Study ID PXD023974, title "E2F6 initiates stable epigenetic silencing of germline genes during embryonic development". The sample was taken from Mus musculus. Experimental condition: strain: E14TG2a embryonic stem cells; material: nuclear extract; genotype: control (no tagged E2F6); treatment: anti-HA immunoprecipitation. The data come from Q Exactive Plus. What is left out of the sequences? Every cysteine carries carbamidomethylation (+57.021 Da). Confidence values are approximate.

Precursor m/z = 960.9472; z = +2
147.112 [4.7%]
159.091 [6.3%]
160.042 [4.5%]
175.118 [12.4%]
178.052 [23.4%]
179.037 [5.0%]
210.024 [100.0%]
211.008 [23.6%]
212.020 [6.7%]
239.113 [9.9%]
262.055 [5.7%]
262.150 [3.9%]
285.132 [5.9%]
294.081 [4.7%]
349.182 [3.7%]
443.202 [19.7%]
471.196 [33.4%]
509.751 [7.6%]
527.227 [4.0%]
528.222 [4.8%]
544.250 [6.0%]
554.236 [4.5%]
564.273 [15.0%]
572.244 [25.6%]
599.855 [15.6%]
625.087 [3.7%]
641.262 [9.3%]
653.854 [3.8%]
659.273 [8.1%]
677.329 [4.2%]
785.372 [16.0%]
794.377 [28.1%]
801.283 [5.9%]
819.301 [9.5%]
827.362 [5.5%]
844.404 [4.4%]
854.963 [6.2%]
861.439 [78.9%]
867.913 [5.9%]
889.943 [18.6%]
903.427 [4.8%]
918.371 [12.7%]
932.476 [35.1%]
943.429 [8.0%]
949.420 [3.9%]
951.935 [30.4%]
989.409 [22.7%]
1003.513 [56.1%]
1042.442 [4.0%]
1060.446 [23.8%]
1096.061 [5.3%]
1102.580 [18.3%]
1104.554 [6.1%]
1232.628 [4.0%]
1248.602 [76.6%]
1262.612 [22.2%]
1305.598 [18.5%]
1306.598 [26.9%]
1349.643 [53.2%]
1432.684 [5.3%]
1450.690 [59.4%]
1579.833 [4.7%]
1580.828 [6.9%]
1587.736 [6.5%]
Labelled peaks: [(175.118, "y1"), (239.113, "internal HT"), (262.150, "y2"), (285.132, "internal FH"), (349.182, "y3"), (443.202, "a4"), (471.196, "b4"), (544.250, "a5"), (554.236, "b5-H2O"), (564.273, "y5"), (572.244, "b5"), (641.262, "b6-H2O"), (659.273, "b6"), (785.372, "y15-H2O²⁺"), (794.377, "y15²⁺"), (819.301, "b7"), (844.404, "y8-NH3"), (861.439, "y8"), (867.913, "y16²⁺"), (903.427, "y17²⁺"), (918.371, "b8"), (932.476, "y9"), (951.935, "p-H2O²⁺"), (989.409, "b9"), (1003.513, "y10"), (1042.442, "b10-H2O"), (1060.446, "b10"), (1102.580, "y11"), (1262.612, "y12"), (1349.643, "y13"), (1432.684, "y14-H2O"), (1450.690, "y14"), (1587.736, "y15")]
Plausible peptides:
1. DAFHTSCVAAPSISQSSR [99%]
PTMs: only the fixed ones; Molecular formula: C79H125N25O29S; Calculated monoisotopic mass: 1919.8796 Da; Precursor error: +0.1 ppm; Species: Mus musculus; Measured neutral mass: 1919.880 Da; Order not shown by the fragments: P11-I13, S14-Q15